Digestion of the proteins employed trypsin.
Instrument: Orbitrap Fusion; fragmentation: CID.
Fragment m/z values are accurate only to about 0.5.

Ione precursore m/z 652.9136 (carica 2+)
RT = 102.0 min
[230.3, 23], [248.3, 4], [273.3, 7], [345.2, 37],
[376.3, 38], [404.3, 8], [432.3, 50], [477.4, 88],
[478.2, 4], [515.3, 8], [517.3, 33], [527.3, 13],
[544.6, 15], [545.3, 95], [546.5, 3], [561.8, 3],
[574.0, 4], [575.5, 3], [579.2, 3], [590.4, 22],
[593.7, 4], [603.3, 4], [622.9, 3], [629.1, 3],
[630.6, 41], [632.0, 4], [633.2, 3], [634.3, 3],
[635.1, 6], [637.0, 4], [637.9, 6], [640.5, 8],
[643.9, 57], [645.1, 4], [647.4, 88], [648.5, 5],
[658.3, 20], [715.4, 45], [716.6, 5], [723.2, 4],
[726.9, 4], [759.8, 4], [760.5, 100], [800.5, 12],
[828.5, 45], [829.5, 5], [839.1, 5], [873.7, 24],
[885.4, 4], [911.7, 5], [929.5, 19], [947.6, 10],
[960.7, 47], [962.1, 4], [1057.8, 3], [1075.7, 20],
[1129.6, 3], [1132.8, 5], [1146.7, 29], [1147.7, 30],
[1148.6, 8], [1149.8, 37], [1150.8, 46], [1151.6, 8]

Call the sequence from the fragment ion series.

Neutral mass 1303.813 Da (precursor m/z 652.9136, 2+).

y series from the C-terminal end, starting value H2O + H+ (19.018):
y1 376.3: +357.3 = K(+229.16)
y2 477.4: +101.1 = T
y3 590.4: +113.0 = L/I
y4 647.4: +57.0 = G
y5 760.5: +113.1 = L/I
y6 873.7: +113.2 = L/I
y7 960.7: +87.0 = S
What is left from the last y ion to MH+: 344.1 = D with the terminal +229.16

b series from the N-terminal end, starting value H+ (1.007):
b1 345.2: +344.2 = D with the terminal +229.16
b2 432.3: +87.1 = S
b3 545.3: +113.0 = L/I
b4 658.3: +113.0 = L/I
b5 715.4: +57.1 = G
b6 828.5: +113.1 = L/I
b7 929.5: +101.0 = T
Interval from the last b ion to the full peptide (MH+ less H2O): 357.3 = K(+229.16)

The matched peptide is (+229.16)-DSILGITK(+229.16), calculated mass 1303.812 Da. The ladders do not distinguish L from I.

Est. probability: 0.99
Matched peaks: 345.2 (b1); 376.3 (y1); 404.3 (a2); 432.3 (b2); 477.4 (y2); 478.2 (y2 M+1); 517.3 (a3); 527.3 (b3-H2O); 545.3 (b3); 546.5 (b3 M+1); 590.4 (y3); 640.5 (b4-H2O); 643.9 (precursor-H2O++); 647.4 (y4); 648.5 (y4 M+1); 658.3 (b4); 715.4 (b5); 760.5 (y5); 800.5 (a6); 828.5 (b6); 829.5 (b6 M+1); 873.7 (y6); 911.7 (b7-H2O); 929.5 (b7); 960.7 (y7)